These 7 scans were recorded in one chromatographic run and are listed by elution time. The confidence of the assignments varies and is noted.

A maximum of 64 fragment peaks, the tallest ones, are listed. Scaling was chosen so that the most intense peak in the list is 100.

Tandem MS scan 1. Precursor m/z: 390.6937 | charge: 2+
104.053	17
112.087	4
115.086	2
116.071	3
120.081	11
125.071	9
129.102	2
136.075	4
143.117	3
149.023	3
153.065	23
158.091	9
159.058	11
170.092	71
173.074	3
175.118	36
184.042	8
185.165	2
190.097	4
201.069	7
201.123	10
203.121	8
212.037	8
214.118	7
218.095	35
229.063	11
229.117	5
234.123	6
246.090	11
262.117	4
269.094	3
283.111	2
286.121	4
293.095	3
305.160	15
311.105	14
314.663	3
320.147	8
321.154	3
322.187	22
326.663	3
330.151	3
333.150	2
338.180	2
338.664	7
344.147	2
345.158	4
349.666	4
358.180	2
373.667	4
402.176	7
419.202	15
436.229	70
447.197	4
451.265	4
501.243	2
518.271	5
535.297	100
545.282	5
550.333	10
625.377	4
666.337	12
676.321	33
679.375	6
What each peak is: no ion series assigned
Sequences that fit: unknown

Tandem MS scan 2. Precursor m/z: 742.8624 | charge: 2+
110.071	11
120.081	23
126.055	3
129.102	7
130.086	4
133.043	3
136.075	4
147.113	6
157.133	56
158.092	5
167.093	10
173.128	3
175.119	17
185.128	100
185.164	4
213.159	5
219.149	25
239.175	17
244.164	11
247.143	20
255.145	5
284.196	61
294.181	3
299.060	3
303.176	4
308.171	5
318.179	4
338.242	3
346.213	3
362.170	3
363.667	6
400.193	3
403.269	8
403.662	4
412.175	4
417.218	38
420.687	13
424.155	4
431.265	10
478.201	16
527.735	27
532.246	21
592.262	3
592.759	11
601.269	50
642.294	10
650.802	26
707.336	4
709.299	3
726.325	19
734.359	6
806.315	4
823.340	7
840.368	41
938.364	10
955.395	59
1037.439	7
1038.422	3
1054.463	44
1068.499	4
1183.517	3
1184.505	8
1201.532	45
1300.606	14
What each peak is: imm. H (110.071), imm. F (120.081), a2 (157.133), y1-17 (158.092), y1 (175.119), b2 (185.128), LV-28 internal (185.164), LV internal (213.159), VF-28 internal (219.149), VF internal (247.143), b3 (284.196), y2 (303.176), VFV internal (346.213), FVD internal (362.170), y3-17 (400.193), a4 (403.269), y6-17^2+ (412.175), y3 (417.218), y6^2+ (420.687), DNH[Carbamidomethyl] internal (424.155), b4 (431.265), y7^2+ (478.201), y8^2+ (527.735), y4 (532.246), y9-18^2+ (592.262), y9-17^2+ (592.759), y9^2+ (601.269), y10-17^2+ (642.294), y10^2+ (650.802), y5-17 (709.299), y5 (726.325), y6-17 (823.340), y6 (840.368), y7-17 (938.364), y7 (955.395), y8-17 (1037.439), y8 (1054.463), b9 (1068.499), y9-18 (1183.517), y9-17 (1184.505), y9 (1201.532), y10 (1300.606)
Sequences that fit:
- ALVFVDNH[Carbamidomethyl]DNQR (prob. 90%)
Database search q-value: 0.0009

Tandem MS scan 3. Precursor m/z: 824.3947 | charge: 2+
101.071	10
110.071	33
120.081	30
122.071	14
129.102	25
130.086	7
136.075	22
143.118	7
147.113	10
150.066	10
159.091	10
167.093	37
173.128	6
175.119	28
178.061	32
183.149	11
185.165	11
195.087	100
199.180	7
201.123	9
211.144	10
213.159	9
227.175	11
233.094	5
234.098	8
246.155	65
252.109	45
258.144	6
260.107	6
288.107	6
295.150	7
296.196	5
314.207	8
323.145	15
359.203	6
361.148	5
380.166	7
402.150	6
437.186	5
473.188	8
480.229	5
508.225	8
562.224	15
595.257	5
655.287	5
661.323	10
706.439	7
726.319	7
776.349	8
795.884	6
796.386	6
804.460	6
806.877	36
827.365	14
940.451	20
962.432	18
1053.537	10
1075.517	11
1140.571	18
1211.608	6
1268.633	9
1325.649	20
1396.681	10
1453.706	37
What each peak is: imm. H (110.071), imm. F (120.081), imm. W (159.091), a2 (167.093), SI-28 internal (173.128), y1 (175.119), b2 (195.087), IL-28 internal (199.180), SI internal (201.123), IL internal (227.175), b3-18 (234.098), y2 (246.155), b3 (252.109), a4 (295.150), SIL-18 internal (296.196), SIL internal (314.207), b4 (323.145), b5 (380.166), b6 (437.186), a7 (480.229), b7 (508.225), y4-17 (562.224), b8 (595.257), y5 (726.319), y15^2+ (795.884), y15^2+ isotope (796.386), y6 (827.365), y7 (940.451), y8 (1053.537), y9 (1140.571), y10 (1211.608), y11 (1268.633), y12 (1325.649), y13 (1396.681), y14 (1453.706)
Sequences that fit:
- GHGAGGASILTFW[Dioxidation]DAR (prob. 85%)
- none of these (prob. 15%)
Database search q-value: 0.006

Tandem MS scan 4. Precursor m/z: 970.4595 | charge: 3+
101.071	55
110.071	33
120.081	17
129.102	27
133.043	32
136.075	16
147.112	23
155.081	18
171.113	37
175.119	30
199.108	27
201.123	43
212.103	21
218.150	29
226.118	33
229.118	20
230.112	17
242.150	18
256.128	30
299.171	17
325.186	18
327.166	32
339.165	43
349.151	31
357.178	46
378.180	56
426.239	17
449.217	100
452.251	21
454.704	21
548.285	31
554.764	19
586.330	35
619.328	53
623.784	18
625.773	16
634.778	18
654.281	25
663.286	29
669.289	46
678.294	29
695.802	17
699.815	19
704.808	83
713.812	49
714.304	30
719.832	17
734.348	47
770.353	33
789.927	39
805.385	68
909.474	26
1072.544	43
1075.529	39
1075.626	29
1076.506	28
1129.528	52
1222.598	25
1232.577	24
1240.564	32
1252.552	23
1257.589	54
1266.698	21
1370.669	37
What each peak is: imm. Q (101.071), imm. H (110.071), y1-18 (129.102), imm. C(cam) (133.043), y1 (147.112), PG internal (155.081), a2 (171.113), b2 (199.108), y2-17 (201.123), y2 (218.150), PGA internal (226.118), LQ internal (242.150), b3 (256.128), a4 (299.171), PGAV internal (325.186), b4 (327.166), LQD[Dehydrated] internal (339.165), ADAV internal (357.178), y3 (378.180), b5 (426.239), y4 (449.217), LLQD[Dehydrated] internal (452.251), b9^2+ (454.704), y5 (548.285), b11^2+ (554.764), y6 (619.328), b12-18^2+ (625.773), b12^2+ (634.778), b13-18^2+ (669.289), b13^2+ (678.294), b14-18^2+ (704.808), b14^2+ (713.812), y7 (734.348), b15^2+ (770.353), y8 (805.385), y11 (1129.528), y12-17 (1240.564), y12 (1257.589), y13 (1370.669)
Sequences that fit:
- TPGAVNAC[Carbamidomethyl]HLSC[Carbamidomethyl]SALLQD[Dehydrated]NIADAVAC[Carbamidomethyl]AK (prob. 85%)
- none of these (prob. 15%)

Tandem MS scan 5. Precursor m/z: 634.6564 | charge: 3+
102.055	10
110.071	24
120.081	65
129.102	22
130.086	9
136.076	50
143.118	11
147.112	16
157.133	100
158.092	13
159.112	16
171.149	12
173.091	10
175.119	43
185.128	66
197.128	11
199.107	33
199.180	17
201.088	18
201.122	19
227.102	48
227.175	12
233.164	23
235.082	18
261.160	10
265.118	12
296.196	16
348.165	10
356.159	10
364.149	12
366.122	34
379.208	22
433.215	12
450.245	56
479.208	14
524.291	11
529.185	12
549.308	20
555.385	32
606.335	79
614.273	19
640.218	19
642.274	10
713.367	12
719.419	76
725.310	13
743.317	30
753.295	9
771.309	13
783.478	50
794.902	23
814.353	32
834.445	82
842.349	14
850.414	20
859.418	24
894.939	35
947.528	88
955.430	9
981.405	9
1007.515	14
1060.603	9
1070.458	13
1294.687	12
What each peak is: imm. E (102.055), imm. H (110.071), imm. F (120.081), imm. Y (136.076), a2 (157.133), y1-17 (158.092), AE-28 internal (173.091), y1 (175.119), b2 (185.128), LI-28 internal (199.180), AE internal (201.088), LI internal (227.175), N[Ammonia-loss]H internal (235.082), N[Ammonia-loss]HL internal (348.165), AEY internal (364.149), MN[Ammonia-loss]H internal (366.122), y3 (379.208), y4-17 (433.215), y4 (450.245), MN[Ammonia-loss]HL internal (479.208), YMN[Ammonia-loss]H internal (529.185), y5 (549.308), y6 (606.335), y13^2+ (713.367), y7 (719.419), y14^2+ (794.902), a7 (814.353), y8 (834.445), b7 (842.349), y15-18^2+ (850.414), y15^2+ (859.418), y16^2+ (894.939), y9 (947.528), b8 (955.430), y10 (1060.603), y12 (1294.687)
Sequences that fit:
- IAEYMN[Ammonia-loss]HLIDIGVAGFR (prob. 70%)
- none of these (prob. 30%)

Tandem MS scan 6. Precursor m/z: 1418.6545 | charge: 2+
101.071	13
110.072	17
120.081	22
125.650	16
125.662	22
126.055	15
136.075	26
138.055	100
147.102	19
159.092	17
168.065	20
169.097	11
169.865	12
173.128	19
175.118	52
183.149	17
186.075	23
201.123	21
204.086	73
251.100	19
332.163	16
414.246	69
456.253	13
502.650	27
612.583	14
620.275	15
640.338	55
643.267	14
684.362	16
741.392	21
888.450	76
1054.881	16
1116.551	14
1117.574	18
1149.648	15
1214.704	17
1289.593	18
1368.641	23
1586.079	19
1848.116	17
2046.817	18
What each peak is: imm. Q (101.071), imm. H (110.072), imm. F (120.081), imm. W (159.092), PA internal (169.097), a2 (173.128), y1 (175.118), b2 (201.123), b3 (332.163), y4 (414.246), y6 (640.338), y7 (741.392), y8 (888.450), y10 (1116.551), y12 (1368.641)
Sequences that fit:
- SLMFM[Oxidation]QWGQ[Deamidated]LLDHDLDFTPEPAAR at M+1 (prob. 45%)
- SLMFM[Oxidation]Q[Deamidated]WGQLLDHDLDFTPEPAAR at M+1 (prob. 35%)
- SLMFM[Oxidation]QWGQLLDHDLDFTPEPAAR at M+2 (prob. 5%)

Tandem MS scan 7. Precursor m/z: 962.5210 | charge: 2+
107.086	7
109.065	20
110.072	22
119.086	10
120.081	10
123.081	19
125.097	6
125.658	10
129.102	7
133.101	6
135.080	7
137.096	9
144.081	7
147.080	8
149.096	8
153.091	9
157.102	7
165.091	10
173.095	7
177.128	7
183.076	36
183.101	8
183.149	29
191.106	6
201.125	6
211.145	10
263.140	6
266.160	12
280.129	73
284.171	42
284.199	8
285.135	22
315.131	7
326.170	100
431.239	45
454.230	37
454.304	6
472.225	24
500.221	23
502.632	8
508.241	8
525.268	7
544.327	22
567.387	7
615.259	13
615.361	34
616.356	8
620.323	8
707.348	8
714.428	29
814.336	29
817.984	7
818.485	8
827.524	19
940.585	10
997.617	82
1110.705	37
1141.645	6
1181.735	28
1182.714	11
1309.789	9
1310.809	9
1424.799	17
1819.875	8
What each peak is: no ion series assigned
Sequences that fit: no reliable match

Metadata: Species in the dataset: Mycobacterium tuberculosis and Homo sapiens. Conditions of this sample: extract: FASP tryptic digest. Proteins were subjected to digestion with trypsin. Measured on Q Exactive (HCD).